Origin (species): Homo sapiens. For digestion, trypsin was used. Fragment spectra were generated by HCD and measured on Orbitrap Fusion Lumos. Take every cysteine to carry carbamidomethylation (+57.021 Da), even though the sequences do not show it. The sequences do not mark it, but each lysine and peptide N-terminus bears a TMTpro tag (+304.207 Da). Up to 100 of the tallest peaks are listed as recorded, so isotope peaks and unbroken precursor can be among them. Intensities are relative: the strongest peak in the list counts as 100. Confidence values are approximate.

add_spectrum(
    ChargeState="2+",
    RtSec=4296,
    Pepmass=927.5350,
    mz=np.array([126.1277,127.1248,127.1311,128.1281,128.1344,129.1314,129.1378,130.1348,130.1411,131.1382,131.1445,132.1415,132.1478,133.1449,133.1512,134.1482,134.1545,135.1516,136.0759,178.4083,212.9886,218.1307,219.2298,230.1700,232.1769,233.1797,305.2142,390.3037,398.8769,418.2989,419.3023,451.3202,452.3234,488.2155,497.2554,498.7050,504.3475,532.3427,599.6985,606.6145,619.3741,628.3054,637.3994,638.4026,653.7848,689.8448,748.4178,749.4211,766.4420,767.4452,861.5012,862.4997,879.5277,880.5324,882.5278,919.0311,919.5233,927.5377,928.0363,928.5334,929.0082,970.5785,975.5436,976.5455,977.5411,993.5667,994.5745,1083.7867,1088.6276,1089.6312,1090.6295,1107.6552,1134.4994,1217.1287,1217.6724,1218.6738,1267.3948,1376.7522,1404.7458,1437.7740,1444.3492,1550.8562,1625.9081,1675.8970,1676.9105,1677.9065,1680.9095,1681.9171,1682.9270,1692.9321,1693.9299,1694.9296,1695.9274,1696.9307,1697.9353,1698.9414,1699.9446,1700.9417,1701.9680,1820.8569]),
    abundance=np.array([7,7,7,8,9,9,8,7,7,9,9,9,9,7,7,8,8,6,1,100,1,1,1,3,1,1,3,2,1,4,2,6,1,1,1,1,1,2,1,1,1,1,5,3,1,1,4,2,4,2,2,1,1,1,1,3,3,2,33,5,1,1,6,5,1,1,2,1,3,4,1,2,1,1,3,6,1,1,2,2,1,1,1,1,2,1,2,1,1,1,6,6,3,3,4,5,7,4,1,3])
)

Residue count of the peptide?
10 amino acid residues.

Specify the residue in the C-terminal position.
Lysine (K).

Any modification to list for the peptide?
Negative.

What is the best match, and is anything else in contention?
LNSELNIEWK
Certainty: very high

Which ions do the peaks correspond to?
451.3202 y1 +K, 637.3994 y2 +W, 766.4420 y3 +E, 879.5277 y4 +I, 993.5667 y5 +N, 418.2989 b1 +L, 532.3427 b2 +N, 619.3741 b3 +S, 748.4178 b4 +E, 861.5012 b5 +L, 975.5436 b6 +N, 1088.6276 b7 +I, 1217.6724 b8 +E, 1089.6312 y6-NH3, 1218.6738 y7-NH3, 390.3037 a1, 504.3475 a2, 927.5377 p++, 305.2142 intact tag, 126.1277 tag reporter, 127.1248 tag reporter, 127.1311 tag reporter, 128.1281 tag reporter, 128.1344 tag reporter, 129.1314 tag reporter, 129.1378 tag reporter, 130.1348 tag reporter, 130.1411 tag reporter, 131.1382 tag reporter, 131.1445 tag reporter, 132.1415 tag reporter, 132.1478 tag reporter, 133.1449 tag reporter, 133.1512 tag reporter, 134.1482 tag reporter, 134.1545 tag reporter, 135.1516 tag reporter, 419.3023 b1 isotope, 452.3234 y1 isotope, 638.4026 y2 isotope, 749.4211 b4 isotope, 767.4452 y3 isotope, 862.4997 b5 isotope, 880.5324 y4 isotope, 976.5455 b6 isotope, 977.5411 b6 2nd isotope, 994.5745 y5 isotope, 1090.6295 y6-NH3 isotope

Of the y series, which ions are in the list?
y1, y2, y3, y4 and y5.

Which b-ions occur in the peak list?
b1, b2, b3, b4, b5, b6, b7 and b8.

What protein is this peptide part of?
Hepatocyte growth factor receptor (MET, P08581), residues 903 to 912.